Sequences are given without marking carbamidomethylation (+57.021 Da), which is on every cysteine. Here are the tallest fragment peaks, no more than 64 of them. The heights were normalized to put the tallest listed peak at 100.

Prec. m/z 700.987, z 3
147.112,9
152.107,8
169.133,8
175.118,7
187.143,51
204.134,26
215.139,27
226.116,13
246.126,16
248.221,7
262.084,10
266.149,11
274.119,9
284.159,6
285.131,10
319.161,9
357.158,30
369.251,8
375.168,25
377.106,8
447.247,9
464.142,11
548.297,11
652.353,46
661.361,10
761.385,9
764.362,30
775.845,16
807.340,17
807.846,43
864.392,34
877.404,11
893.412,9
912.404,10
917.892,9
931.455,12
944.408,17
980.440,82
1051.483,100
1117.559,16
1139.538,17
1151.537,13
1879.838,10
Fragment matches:
147.112	y1
187.143	a2
204.134	y2
215.139	b2
246.126	int. CL-CO
262.084	int. TC
274.119	int. CL
319.161	y3
357.158	b3-H2O
375.168	b3
447.247	y4
464.142	int. SNM[Oxidation]D
548.297	y5
764.362	y7
807.340	y15++
893.412	y8
980.440	y9
1051.483	y10
1879.838	b17-H2O
Candidates:
1. LTCLSNM[Oxidation]DVASESETKDGK | 99%
PTMs: oxidation on M7; Explained intensity: 58%; From protein: Aminopeptidase (SMACR_00380, A0A8S8ZP02); Residues: 273-291; Organism: Sordaria macrospora; Precursor neutral mass: 2099.939 Da; Order taken from the database: L1-T2, S5-V9, S13-E14

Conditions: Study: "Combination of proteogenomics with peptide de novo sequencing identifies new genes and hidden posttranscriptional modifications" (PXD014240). The sample is from Sordaria macrospora. Enzyme: trypsin.